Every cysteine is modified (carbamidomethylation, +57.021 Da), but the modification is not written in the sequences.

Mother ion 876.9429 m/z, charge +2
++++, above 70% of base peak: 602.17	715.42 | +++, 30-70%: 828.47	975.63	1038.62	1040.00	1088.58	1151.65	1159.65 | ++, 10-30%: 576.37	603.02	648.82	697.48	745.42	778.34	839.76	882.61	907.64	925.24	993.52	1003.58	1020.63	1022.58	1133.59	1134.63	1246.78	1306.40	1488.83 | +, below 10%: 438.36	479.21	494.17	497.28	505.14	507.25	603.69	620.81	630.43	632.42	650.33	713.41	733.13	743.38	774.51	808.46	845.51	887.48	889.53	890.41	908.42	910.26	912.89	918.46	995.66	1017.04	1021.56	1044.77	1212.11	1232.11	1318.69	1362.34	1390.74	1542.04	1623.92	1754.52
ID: YTGNASALFILPDQDK
Conf.: 0.99
Mods: none | Elemental formula: C79H121N19O26 | Calculated mass: 1751.8730 Da | Mass error: -1.0 ppm | Explained intensity: 63% | Bond coverage: 9 of 15 | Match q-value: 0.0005 | Source protein: Alpha-1-antichymotrypsin (SERPINA3, P01011) | Residues: 268-283 | Taxon: Homo sapiens | Measured neutral mass: 1751.871 Da
Labelled peaks:
479.21,a5
505.14,y4
507.25,b5
576.37,b6-H2O
602.17,y5
603.02,y5 13C
650.33,y12-H2O(2+)
697.48,y6-H2O
715.42,y6
778.34,b8
828.47,y7
907.64,b9-H2O
925.24,b9
975.63,y8
1020.63,b10-H2O
1038.62,b10
1088.58,y9
1133.59,b11-H2O
1134.63,b11-NH3
1151.65,b11
1159.65,y10
1246.78,y11
1488.83,y14

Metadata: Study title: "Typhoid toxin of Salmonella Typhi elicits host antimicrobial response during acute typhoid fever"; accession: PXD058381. Sample from Homo sapiens. Proteolysis was carried out with trypsin. The instrument was LTQ Orbitrap Elite, and the fragmentation method was CID. Fragment masses are of low resolution, good to about 0.5 m/z.